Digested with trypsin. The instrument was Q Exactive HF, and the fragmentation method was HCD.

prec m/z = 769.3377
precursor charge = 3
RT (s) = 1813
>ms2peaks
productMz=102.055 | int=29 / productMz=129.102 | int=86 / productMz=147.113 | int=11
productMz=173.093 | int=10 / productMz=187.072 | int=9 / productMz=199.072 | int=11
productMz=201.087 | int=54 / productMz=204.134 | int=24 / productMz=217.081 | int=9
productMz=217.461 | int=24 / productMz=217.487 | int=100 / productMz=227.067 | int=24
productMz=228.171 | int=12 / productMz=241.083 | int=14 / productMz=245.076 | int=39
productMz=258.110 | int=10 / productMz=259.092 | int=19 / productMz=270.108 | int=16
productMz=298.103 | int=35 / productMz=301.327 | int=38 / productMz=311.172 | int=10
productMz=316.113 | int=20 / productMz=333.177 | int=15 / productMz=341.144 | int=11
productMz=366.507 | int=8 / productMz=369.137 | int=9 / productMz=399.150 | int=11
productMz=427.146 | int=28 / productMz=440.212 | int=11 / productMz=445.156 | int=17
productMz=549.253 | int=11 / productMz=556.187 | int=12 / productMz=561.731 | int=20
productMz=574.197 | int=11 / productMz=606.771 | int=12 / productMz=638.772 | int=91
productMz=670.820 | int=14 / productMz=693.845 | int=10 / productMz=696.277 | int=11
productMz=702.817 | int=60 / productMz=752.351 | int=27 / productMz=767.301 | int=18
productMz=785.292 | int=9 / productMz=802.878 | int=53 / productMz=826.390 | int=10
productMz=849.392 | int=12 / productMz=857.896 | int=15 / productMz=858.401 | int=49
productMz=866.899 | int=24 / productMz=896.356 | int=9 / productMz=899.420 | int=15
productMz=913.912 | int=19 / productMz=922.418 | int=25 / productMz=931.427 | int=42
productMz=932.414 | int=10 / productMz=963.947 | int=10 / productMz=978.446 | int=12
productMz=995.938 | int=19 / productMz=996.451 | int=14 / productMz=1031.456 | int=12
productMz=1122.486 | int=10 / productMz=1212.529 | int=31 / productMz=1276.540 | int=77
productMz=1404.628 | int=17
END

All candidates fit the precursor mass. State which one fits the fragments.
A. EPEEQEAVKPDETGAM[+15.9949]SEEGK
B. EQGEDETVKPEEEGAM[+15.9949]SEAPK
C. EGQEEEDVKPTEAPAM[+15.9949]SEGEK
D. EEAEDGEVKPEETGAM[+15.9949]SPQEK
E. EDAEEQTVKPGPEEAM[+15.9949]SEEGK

Select E (EDAEEQTVKPGPEEAM[+15.9949]SEEGK).

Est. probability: 0.99
Identified fragments: {"a1": 102.055, "y1-H2O": 129.102, "y1": 147.113, "int. AE-CO": 173.093, "int. DA": 187.072, "int. AE": 201.087, "y2": 204.134, "a2": 217.081, "b2-H2O": 227.067, "int. VK": 228.171, "int. EE-H2O": 241.083, "b2": 245.076, "int. EQ": 258.110, "int. EE": 259.092, "b3-H2O": 298.103, "b3": 316.113, "y3": 333.177, "b4-H2O": 427.146, "b4": 445.156, "y5": 549.253, "b5-H2O": 556.187, "y10^2": 561.731, "b5": 574.197, "y12-CH4SO^2": 606.771, "y12^2": 638.772, "y13-CH4SO^2": 670.820, "y6": 696.277, "y13^2": 702.817, "y14^2": 752.351, "b7-H2O": 785.292, "y15^2": 802.878, "y16-H2O^2": 857.896, "y16-NH3^2": 858.401, "y16^2": 866.899, "y8": 896.356, "y17-H2O^2": 922.418, "y17^2": 931.427, "y18-CH4SO^2": 963.947, "y18^2": 995.938, "y19^2": 1031.456, "y12-CH4SO": 1212.529, "y12": 1276.540, "y13": 1404.628}